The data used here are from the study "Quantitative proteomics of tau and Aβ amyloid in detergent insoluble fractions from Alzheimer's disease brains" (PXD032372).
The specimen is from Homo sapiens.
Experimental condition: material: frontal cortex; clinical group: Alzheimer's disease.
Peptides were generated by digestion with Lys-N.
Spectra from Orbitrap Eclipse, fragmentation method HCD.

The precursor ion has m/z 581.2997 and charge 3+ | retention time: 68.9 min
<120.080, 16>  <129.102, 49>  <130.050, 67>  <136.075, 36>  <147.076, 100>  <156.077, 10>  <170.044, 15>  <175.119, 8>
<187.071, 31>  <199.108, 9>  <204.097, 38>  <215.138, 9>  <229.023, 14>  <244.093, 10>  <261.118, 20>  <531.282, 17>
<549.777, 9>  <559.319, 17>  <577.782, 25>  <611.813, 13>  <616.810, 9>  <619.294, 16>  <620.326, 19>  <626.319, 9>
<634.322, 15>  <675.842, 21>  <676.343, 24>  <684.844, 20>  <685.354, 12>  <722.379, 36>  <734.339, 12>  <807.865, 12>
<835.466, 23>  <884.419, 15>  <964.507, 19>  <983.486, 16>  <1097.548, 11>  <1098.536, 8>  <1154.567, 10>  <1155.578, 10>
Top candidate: KDRSSFYVNGLTLGGQ (prob. 99%)
Modified residues: none; Precursor error: -1.3 ppm; Bonds covered: 9 of 15; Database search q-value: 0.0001; Source protein: Profilin-1 (PFN1, P07737); Protein's organism: Homo sapiens; Neutral mass: 1740.877 Da
Fragment ions: 147.076 y1 +Q | 204.097 y2 +G | 261.118 y3 +G | 884.419 b7 | 983.486 b8 +V | 1097.548 b9 +N | 1154.567 b10 +G | 577.782 b10^2 | 634.322 b11^2 +L | 684.844 b12^2 +T | 130.050 y1-NH3 | 187.071 y2-NH3 | 244.093 y3-NH3 | 675.842 b12-H2O^2 | 676.343 b12-NH3^2 | 215.138 int(LT) | 120.080 imm. F | 136.075 imm. Y | 1155.578 b10+i